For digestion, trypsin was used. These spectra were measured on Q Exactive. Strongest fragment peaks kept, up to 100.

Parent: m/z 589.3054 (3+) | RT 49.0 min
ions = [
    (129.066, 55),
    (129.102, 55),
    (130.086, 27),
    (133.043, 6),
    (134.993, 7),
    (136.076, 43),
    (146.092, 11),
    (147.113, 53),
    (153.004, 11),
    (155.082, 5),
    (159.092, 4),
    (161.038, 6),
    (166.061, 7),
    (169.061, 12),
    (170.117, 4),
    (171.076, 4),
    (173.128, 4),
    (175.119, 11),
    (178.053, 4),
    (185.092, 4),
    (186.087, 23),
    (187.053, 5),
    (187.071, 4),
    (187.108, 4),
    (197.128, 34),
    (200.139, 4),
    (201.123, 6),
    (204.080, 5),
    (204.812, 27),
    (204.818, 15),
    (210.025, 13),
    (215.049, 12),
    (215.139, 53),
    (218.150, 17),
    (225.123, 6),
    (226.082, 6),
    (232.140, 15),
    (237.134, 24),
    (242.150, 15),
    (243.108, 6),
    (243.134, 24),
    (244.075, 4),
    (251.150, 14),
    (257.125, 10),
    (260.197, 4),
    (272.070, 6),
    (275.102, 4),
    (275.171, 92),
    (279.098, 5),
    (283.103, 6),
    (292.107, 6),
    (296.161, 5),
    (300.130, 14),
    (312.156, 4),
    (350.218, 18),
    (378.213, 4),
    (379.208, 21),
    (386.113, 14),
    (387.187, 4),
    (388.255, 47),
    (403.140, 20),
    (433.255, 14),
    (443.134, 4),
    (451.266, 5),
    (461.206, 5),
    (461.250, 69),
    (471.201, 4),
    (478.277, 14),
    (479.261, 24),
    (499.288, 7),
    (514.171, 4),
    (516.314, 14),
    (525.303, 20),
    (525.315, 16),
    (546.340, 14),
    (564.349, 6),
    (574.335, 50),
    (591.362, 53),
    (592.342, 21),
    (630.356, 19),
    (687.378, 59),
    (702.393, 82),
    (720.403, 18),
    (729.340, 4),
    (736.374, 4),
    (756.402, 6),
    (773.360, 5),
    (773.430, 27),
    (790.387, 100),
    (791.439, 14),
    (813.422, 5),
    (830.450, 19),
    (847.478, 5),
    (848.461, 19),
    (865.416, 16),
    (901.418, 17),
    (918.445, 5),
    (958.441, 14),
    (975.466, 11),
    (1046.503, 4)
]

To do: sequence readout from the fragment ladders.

With a charge of 3+, the precursor at m/z 589.3054 amounts to 1764.894 Da as a neutral molecule.

y series | from C-terminus | start H2O + H+ (19.018):
y1 147.113: +128.095 = K
y2 218.150: +71.037 = A
y3 275.171: +57.021 = G
y4 388.255: +113.084 = L/I
y5 516.314: +128.059 = Q
y6 630.356: +114.042 = N
y7 687.378: +57.022 = G
y8 790.387: +103.009 = C
y9 918.445: +128.058 = Q
y10 975.466: +57.021 = G
y11 1046.503: +71.037 = A
Last y -> MH+ (whole peptide): 719.40 = a gap (residues unknown)

b ions in order from the N-terminus, measured from a proton (1.007):
b2 243.134: +242.127 = a mass that would fit E + L/I, or K + N
b4 479.261: +236.127 = a mass that would fit H + V
b5 592.342: +113.081 = L/I
b6 720.403: +128.061 = Q
b7 791.439: +71.036 = A
b8 848.461: +57.022 = G

Reading, N- to C-terminus: [gap 242.127][gap 236.127]LQAGQCGNQLGAK (unresolved stretches are given as masses). L is written for L/I.

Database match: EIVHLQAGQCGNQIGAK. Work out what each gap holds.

- EI: calculated 242.127, observed 242.127
- VH: calculated 236.127, observed 236.127
Whole peptide: calculated 1764.894 Da, measured 1764.894.

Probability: 0.99
Fragment ions:
ion	m/z
internal-AG	129.066
y1-H2O	129.102
y1-NH3	130.086
internal-CG-CO	133.043
y1	147.113
internal-CG	161.038
internal-GQ	186.087
y2-H2O	200.139
y2-NH3	201.123
a2	215.139
y2	218.150
b2-H2O	225.123
internal-VH	237.134
internal-LQ	242.150
internal-NQ	243.108
b2	243.134
internal-HL	251.150
internal-QAG	257.125
y3	275.171
internal-GNQ	300.130
internal-IVH	350.218
internal-HLQ	379.208
y8-NH3(2+)	387.187
y4	388.255
internal-QCGN	403.140
a4	451.266
b4-H2O	461.250
internal-VHLQ	478.277
b4	479.261
y5-NH3	499.288
y5	516.314
a5	564.349
b5-H2O	574.335
b5	592.342
y6	630.356
y7	687.378
b6-H2O	702.393
b6	720.403
y8-NH3	773.360
b7-H2O	773.430
y8	790.387
b7	791.439
b8-H2O	830.450
b8	848.461
y9-NH3	901.418
y9	918.445
y10-NH3	958.441
y10	975.466
y11	1046.503